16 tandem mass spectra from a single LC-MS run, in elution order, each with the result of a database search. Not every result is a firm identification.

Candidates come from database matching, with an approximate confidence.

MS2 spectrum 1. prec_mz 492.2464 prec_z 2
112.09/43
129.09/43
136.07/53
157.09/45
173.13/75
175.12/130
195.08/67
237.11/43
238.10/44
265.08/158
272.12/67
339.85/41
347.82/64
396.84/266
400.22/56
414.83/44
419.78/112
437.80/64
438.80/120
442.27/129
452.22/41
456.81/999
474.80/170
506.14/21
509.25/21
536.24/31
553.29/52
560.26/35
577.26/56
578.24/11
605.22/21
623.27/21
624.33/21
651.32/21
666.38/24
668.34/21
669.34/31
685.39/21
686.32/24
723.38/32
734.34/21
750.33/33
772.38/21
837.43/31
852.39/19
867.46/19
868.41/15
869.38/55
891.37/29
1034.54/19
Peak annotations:
175.12  y1 +R
442.27  y4 +PIG
772.38  y7 +SQD
668.34  y6-NH3
195.08  b2-NH3
734.34  b7-H2O
Candidate sequences:
- NPSQDPIGR, possible
Neutral mass: 982.478 Da

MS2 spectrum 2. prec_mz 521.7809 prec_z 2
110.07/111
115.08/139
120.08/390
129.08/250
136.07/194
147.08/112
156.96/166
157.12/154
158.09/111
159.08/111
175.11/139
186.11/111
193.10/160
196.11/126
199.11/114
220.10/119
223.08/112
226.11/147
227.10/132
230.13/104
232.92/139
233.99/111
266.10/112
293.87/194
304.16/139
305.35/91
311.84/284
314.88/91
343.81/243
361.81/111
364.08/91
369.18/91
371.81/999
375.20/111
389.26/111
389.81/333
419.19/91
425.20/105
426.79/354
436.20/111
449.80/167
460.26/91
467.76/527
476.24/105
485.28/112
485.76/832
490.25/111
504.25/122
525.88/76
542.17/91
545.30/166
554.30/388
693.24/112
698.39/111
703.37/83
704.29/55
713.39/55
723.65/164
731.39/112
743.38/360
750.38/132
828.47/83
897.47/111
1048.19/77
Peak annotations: nothing assigned
Candidate sequences: no confident match
Neutral mass: 1041.547 Da

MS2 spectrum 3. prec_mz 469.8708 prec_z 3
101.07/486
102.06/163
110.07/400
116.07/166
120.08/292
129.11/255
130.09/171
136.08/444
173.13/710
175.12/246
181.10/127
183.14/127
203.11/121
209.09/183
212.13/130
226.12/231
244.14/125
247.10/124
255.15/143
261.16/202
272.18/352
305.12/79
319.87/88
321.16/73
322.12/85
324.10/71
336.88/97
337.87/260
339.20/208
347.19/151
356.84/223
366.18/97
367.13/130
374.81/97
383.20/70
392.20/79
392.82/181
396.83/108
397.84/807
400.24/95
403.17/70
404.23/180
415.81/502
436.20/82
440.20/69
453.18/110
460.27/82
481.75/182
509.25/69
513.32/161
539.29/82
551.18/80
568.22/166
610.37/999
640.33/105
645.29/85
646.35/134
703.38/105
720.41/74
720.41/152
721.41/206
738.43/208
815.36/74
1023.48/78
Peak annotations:
261.16  y2 +NK
392.20  y3 +M
453.18  b5
568.22  b6 +D
130.09  y1-NH3
551.18  b6-NH3
110.07  Imm-H
120.08  Imm-F
Candidate sequences:
- SNHGGDATEFMNK, possible
Neutral mass: 1406.591 Da

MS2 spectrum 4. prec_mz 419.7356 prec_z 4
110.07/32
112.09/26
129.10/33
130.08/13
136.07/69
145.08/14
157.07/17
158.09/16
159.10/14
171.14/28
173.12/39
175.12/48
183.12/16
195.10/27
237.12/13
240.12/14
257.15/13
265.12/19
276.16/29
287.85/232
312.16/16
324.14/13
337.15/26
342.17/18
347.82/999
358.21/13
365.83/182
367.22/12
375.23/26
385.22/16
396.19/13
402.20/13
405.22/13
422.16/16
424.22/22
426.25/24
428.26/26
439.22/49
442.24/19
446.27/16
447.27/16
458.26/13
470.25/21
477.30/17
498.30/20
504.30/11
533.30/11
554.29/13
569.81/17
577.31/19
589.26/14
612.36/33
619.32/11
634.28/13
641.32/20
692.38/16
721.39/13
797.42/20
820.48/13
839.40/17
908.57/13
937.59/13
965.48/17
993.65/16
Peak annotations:
175.12  y1 +R
276.16  y2 +T
439.22  y3 +Y
158.09  y1-NH3
692.38  b13-NH3 2+
112.09  Imm-R-NH3
136.07  Imm-Y
Candidate sequences:
- VVATRRPVGVSDYTR, unlikely
Neutral mass: 1674.913 Da

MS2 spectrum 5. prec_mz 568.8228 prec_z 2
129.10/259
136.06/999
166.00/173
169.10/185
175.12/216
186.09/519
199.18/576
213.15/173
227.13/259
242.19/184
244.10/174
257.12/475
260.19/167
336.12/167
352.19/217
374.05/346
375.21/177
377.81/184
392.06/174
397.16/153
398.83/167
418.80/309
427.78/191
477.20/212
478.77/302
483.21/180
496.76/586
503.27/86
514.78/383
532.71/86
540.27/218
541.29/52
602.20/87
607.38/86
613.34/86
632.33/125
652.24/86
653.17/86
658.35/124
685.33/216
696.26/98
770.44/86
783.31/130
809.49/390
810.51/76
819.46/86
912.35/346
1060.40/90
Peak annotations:
175.12  y1 +R
809.49  y7
186.09  b2 +AN
257.12  b3 +A
Candidate sequences:
- ANAAPVIVPER, possible
Neutral mass: 1135.631 Da

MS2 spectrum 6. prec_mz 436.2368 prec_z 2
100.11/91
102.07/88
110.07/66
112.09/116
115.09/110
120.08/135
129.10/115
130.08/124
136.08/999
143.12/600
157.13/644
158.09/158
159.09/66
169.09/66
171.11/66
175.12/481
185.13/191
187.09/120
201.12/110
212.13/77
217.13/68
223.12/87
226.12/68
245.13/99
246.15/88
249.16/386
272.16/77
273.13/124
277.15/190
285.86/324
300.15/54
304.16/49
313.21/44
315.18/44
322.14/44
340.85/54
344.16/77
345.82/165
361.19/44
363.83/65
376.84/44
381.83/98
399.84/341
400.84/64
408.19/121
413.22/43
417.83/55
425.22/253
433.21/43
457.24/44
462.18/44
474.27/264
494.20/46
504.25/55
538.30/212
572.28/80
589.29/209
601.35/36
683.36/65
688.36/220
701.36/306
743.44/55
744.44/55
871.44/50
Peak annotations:
175.12  y1 +R
425.22  y3 +YS
538.30  y4 +L
701.36  y5 +Y
158.09  y1-NH3
245.13  y2-NH3
408.19  y3-NH3
683.36  y5-H2O
143.12  a2
136.08  Imm-Y
Candidate sequences:
- GIYLYSR, likely
Neutral mass: 870.459 Da

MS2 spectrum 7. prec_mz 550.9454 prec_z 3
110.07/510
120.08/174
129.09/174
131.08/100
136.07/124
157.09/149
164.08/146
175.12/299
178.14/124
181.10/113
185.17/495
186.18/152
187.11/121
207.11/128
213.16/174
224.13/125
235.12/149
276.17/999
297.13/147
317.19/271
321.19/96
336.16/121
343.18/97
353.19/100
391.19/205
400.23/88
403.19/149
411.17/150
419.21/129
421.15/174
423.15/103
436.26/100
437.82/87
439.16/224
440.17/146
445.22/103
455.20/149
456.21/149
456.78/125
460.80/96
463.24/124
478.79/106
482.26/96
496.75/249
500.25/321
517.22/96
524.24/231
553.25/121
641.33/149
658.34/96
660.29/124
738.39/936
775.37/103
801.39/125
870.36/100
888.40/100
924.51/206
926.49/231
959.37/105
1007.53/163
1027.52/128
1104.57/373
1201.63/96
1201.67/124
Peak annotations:
175.12  y1 +R
276.17  y2 +T
391.19  y3 +D
641.33  y5 +HL
738.39  y6 +P
924.51  y8 +SV
1007.53  y9-CH4SO
1104.57  y10-CH4SO
1201.63  y11-CH4SO
131.08  a2
110.07  Imm-H
Candidate sequences:
- ASVGAPPM[Oxidation]SVPHLDTR, probable
Explained intensity: 34% | Protein match: Malate:quinone oxidoreductase (mqo, O69282) | Neutral mass: 1649.814 Da

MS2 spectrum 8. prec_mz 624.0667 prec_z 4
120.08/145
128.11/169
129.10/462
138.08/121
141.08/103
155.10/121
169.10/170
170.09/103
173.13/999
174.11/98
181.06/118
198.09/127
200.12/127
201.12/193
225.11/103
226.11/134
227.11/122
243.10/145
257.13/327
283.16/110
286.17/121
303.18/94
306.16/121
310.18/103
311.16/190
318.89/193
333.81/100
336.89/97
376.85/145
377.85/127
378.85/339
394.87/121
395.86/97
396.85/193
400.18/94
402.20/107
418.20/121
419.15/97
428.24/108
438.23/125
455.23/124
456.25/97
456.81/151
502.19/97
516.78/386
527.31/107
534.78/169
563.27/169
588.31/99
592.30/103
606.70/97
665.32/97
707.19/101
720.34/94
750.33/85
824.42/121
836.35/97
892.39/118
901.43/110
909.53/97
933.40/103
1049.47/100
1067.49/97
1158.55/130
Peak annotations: nothing assigned
Candidate sequences: no confident match
Neutral mass: 2492.238 Da

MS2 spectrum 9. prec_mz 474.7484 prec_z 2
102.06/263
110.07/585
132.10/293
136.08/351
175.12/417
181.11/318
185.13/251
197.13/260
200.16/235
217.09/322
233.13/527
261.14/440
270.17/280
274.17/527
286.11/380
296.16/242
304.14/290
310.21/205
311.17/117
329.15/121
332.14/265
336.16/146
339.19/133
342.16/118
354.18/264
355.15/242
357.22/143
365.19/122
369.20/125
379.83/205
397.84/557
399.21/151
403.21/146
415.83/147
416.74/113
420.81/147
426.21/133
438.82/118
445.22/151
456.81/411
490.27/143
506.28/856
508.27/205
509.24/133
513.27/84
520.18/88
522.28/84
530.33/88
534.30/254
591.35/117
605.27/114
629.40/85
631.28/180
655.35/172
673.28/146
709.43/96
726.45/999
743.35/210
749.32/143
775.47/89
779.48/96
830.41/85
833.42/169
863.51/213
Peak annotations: nothing assigned
Candidate sequences: no peptide assigned
Neutral mass: 947.482 Da

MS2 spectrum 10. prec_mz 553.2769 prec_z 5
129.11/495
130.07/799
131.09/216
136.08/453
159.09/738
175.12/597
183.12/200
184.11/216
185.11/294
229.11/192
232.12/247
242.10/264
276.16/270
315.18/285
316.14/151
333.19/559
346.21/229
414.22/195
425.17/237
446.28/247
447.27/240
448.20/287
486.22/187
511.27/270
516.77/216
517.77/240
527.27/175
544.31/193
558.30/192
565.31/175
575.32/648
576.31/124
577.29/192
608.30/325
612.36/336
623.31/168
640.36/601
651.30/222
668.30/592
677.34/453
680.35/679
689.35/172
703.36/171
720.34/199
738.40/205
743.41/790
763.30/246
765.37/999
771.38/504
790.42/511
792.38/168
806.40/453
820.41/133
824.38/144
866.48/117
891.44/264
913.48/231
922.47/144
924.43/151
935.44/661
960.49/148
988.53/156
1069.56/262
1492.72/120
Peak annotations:
175.12  y1 +R
333.19  y3 +SA
575.32  y5 +EI
703.36  y6 +Q
790.42  y7 +S
891.44  y8 +T
820.41  y14 2+
680.35  b6
315.18  y3-H2O
558.30  y5-NH3
935.44  b8-H2O
517.77  b9-H2O 2+
136.08  Imm-Y
159.09  Imm-W
Candidate sequences:
- RHIGTDWSVAIDDKNYTSQEISAR, probable
Explained intensity: 30% | Protein match: Chaperone protein DnaK (dnaK, Q8NLY6) | Neutral mass: 2761.348 Da

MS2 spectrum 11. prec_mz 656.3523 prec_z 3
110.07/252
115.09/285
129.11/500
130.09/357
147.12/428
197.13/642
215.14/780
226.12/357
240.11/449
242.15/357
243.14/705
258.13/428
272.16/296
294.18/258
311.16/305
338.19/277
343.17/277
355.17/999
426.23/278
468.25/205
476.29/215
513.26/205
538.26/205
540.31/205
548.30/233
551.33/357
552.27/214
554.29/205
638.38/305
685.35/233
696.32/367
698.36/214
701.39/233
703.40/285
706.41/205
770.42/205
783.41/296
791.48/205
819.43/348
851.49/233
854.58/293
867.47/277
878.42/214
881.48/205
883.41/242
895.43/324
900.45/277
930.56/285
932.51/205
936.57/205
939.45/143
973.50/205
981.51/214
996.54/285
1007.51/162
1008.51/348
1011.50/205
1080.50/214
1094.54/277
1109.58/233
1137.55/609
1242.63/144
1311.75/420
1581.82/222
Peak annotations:
147.12  y1 +K
701.39  y6
243.14  b2 +EL
783.41  b7
867.47  b15 2+
130.09  y1-NH3
881.48  y8-H2O
1011.50  y9-NH3
215.14  a2
Candidate sequences:
- ELLQELGREPTPQELSK, possible
Neutral mass: 1966.035 Da

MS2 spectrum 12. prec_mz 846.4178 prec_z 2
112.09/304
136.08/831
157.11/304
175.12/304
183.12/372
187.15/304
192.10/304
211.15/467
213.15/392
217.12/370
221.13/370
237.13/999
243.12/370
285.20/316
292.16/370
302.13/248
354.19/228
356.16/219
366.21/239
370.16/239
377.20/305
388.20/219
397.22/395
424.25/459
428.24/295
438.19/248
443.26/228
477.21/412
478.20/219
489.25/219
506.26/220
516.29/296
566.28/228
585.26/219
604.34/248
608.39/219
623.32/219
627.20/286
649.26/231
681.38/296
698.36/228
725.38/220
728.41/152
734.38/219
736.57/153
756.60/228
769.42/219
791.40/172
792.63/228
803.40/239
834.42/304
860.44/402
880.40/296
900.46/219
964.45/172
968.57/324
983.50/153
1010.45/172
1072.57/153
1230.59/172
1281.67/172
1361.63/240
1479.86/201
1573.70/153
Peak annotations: nothing assigned
Candidate sequences: no peptide assigned
Neutral mass: 1690.821 Da

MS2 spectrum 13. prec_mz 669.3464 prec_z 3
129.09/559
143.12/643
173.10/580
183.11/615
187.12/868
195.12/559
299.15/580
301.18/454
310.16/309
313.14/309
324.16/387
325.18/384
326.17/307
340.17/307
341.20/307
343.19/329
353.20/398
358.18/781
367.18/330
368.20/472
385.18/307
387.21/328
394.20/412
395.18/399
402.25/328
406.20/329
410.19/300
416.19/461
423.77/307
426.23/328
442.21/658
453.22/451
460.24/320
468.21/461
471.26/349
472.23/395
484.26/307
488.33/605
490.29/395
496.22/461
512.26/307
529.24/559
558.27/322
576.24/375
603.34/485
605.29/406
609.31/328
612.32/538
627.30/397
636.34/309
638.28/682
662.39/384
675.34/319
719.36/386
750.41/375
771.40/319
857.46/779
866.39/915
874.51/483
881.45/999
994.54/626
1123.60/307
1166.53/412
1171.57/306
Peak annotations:
603.34  y5
750.41  y6 +F
881.45  y7 +M
994.54  y8 +I
468.21  b5-NH3
638.28  b7-H2O
866.39  b9-H2O
Candidate sequences:
- QAVGEGNIDKIMFDTVIR, probable
Explained intensity: 16% | Protein match: Cell division protein DivIVA (Cgl1113, Q8NRD9) | Neutral mass: 2005.017 Da

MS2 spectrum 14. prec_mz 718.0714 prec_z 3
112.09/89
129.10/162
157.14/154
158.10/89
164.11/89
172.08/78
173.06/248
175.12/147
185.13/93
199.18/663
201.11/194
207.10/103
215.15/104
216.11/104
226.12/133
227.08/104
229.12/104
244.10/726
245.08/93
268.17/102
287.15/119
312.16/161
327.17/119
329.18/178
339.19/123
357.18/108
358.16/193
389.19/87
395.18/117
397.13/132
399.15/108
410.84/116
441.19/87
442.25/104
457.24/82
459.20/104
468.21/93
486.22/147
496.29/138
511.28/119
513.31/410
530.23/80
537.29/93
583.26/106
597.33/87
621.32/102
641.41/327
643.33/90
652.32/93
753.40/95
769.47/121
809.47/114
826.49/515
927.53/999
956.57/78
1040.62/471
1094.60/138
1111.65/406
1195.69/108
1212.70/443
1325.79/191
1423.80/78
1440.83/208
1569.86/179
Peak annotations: nothing assigned
Candidate sequences: no confident match
Neutral mass: 2151.192 Da
Some peaks fit a peptide that may have been co-isolated: LINGAIEDLTAITGQKPQLR [z=3] - y1 175.12, y4 513.31, y5 641.41, y6 769.47, y7 826.49, y8 927.53, y9 1040.62, y10 1111.65, y11 1212.70, y12 1325.79, y14 1569.86

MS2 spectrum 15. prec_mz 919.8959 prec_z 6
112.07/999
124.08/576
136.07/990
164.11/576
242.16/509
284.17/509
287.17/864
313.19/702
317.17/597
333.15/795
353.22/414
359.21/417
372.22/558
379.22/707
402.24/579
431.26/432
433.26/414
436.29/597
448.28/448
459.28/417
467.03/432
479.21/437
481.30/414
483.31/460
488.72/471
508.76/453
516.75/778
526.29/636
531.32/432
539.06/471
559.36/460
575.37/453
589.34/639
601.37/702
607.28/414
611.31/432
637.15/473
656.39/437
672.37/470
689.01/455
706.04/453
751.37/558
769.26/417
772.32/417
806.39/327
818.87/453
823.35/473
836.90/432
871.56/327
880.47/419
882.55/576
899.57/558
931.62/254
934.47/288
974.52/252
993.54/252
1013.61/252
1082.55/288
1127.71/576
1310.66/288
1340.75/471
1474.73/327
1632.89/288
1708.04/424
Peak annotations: nothing assigned
Candidate sequences: unknown
Neutral mass: 5513.332 Da

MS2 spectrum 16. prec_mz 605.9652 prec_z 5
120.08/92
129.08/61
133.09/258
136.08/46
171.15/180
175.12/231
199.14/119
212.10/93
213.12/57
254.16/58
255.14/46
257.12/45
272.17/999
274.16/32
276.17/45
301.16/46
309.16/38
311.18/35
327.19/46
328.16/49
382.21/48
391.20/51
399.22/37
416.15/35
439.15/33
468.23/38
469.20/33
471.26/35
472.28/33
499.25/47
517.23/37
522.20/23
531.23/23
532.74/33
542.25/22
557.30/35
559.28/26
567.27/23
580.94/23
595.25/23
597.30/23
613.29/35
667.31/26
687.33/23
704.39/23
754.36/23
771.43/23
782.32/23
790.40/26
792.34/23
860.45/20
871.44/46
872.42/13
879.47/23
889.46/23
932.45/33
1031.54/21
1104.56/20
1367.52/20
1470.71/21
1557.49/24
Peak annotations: nothing assigned
Candidate sequences: not identified
Neutral mass: 3024.790 Da

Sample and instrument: The analysed material came from Corynebacterium glutamicum ATCC 13032. The study examines how the soil bacterium Corynebacterium glutamicum adjusts its proteome to iron limitation during growth in glucose minimal medium. Wild-type cells were grown with regular (36 µM) or low (1 µM) iron in biological triplicates, with technical replicates, and harvested in late exponential phase. They were analysed by shotgun nanoLC-MS/MS and SWATH-MS quantification. Proteolysis was carried out with trypsin. Analysis was carried out on TripleTOF 6600.